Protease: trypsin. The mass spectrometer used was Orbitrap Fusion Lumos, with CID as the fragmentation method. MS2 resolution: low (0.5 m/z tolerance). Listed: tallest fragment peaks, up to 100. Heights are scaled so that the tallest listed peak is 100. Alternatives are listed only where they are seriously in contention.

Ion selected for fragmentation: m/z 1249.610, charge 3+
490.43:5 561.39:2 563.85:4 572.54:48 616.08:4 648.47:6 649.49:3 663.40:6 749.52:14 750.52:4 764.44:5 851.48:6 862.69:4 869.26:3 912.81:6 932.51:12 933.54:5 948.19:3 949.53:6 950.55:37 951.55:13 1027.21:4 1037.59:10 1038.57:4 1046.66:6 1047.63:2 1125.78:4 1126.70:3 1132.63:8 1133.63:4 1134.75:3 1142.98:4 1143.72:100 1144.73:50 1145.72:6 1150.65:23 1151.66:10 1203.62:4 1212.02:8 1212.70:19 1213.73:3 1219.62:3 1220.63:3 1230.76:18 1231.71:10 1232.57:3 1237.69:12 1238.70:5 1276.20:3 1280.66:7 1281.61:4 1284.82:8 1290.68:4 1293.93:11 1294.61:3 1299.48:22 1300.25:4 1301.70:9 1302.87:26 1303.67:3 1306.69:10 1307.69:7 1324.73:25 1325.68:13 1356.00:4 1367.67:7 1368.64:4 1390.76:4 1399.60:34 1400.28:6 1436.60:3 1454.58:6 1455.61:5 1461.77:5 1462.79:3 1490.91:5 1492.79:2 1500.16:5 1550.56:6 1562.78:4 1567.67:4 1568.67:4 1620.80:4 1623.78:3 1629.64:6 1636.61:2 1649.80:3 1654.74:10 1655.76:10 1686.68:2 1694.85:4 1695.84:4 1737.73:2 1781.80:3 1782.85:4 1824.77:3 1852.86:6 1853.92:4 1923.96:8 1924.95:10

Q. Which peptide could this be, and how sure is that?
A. [TMT6plex]-C[Carbamidomethyl]SSVTSVSLSSPSDASAASSSTC[Carbamidomethyl]ASPPSLTSANK[TMT6plex]
Match probability: 0.99
Competing matches: none found

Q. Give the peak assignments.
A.
  1143.72 y(9)
  1144.73 y(9) iso1
  572.54 y(9)²⁺
  950.55 b(7)
  1399.60 b(27)²⁺ or y(27)²⁺
  1302.87 b(25)²⁺
  1324.73 b(11)
  1150.65 b(9)
  1299.48 y(25)²⁺
  1230.76 y(10)
  749.52 y(5)
  1325.68 b(11) iso1
  951.55 b(7) iso1
  932.51 b(7)-H2O
  1237.69 b(10)
  1293.93 b(25)-H2O²⁺
  1231.71 y(10) iso1
  1151.66 b(9) iso1
  1306.69 b(11)-H2O
  1037.59 b(8)
  1924.95 b(18) iso1
  1301.70 y(11)
  1132.63 b(9)-H2O
  1923.96 b(18)
  1307.69 b(11)-H2O iso1
  648.47 y(4)
  1046.66 y(8)
  663.40 b(4)
  851.48 b(6)
  949.53 y(7)
  1852.86 b(17)
  764.44 b(5)
  933.54 b(7)-H2O iso1
  1238.70 b(10) iso1
  1461.77 y(12)
  490.43 y(2)
  1695.84 b(15) iso1
  1133.63 b(9)-H2O iso1
  1853.92 b(17) iso1
  1694.85 b(15)
  750.52 y(5) iso1
  862.69 y(6)
  1562.78 y(13)
  1125.78 y(9)-H2O
  1038.57 b(8) iso1
  1027.21 y(19)²⁺
  1462.79 y(12) iso1
  1649.80 y(14)
  948.19 y(17)²⁺
  649.49 y(4) iso1
  1623.78 b(14)
  561.39 y(3)
  1047.63 y(8) iso1

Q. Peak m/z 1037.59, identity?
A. m/z 1037.59, ion b(8), the first 8 residues (CSSVTSVS), charge 1+.